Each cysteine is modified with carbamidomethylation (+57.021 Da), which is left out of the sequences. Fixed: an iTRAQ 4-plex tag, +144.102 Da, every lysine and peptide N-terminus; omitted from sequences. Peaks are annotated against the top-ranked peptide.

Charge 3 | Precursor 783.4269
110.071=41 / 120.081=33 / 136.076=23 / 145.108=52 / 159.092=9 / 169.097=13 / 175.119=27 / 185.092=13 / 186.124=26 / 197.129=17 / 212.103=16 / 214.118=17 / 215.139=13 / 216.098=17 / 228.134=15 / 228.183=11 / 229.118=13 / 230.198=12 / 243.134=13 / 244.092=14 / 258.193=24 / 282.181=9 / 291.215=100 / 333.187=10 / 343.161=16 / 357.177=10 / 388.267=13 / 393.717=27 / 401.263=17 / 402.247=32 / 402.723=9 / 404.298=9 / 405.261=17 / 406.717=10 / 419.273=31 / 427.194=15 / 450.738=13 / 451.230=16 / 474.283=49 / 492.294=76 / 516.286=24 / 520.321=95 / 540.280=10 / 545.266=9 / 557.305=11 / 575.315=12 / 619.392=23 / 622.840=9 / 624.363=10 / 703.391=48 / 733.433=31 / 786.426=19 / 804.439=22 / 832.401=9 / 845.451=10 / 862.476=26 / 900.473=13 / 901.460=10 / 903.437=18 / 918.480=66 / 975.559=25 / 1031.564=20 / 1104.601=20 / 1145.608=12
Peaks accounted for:
- Imm-F, 120.081
- whole tag, 145.108
- SP internal, 185.092
- NV-CO internal, 186.124
- PN internal, 212.103
- NV internal, 214.118
- EL-CO internal, 215.139
- NT internal, 216.098
- NI internal, 228.134
- VE internal, 229.118
- a1, 230.198
- EL internal, 243.134
- EN internal, 244.092
- b1, 258.193
- y1, 291.215
- NVE internal, 343.161
- LEN internal, 357.177
- y2-H2O, 401.263
- y2-NH3, 402.247
- b2, 405.261
- y2, 419.273
- PNTN internal, 427.194
- b3-H2O, 474.283
- b3, 492.294
- y3, 520.321
- PNTNI internal, 540.280
- y4, 619.392
- b5, 703.391
- y5, 733.433
- b6-H2O, 786.426
- b6, 804.439
- y6-NH3, 845.451
- y6, 862.476
- b7-H2O, 900.473
- b7-NH3, 901.460
- b7, 918.480
- y7, 975.559
- b8, 1031.564
- y8, 1104.601
- b9, 1145.608
What it could be:
1) IFSPNTNINVELENVTQK	99%
Modifications: only the fixed ones | Elemental formula: C98[13C]6H170N26[15N]2O33 | Calculated mass: 2347.2627 Da | Precursor error: -1.6 ppm | Matched intensity: 75% | Cleavages seen: 16 of 17 | From protein: Fibrous sheath-interacting protein 2 (Fsip2, A2ARZ3) | Species: Mus musculus | Neutral mass: 2347.259 Da | Residues the ladder does not order: P4-N5

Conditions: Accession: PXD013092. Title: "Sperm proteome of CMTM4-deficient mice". Sample organism: Mus musculus. Recorded for this sample: material: sperm; itraq mix: Cmtm4 knockout and wild type. The enzyme used for digestion was trypsin. The spectra were recorded on Q Exactive.